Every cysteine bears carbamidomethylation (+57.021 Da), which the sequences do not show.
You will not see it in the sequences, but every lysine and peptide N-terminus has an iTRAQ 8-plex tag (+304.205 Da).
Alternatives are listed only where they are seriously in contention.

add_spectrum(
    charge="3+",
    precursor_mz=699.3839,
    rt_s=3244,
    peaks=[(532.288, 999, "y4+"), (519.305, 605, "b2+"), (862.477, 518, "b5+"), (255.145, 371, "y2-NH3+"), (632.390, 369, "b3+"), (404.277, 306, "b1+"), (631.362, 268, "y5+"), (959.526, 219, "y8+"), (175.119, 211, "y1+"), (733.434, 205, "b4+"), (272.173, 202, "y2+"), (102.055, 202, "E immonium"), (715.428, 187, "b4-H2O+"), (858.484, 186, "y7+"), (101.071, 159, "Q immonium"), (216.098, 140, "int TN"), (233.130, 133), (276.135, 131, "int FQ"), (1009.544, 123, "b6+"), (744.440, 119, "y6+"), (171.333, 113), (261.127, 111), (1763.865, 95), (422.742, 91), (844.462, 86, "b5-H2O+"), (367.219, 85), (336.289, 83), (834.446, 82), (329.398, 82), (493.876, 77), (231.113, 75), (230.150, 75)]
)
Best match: VDLTEFQTNLVPYPR
How sure: 99%
Close rivals: none found
Modifications: only the fixed ones
Elemental formula: C89[13C]7H150N23[15N]O28
Explained intensity: 84%
Neutral mass: 2095.130 Da
Specificity: one end was not made by the enzyme
Residues whose order the peaks leave open: P12-Y13

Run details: Species: Capra hircus. The sample: strain: Anhui white goat; material: ovary; itraq mix: prepubertal and pubertal ovaries. Proteolysis was carried out with trypsin. The instrument used was Q Exactive HF.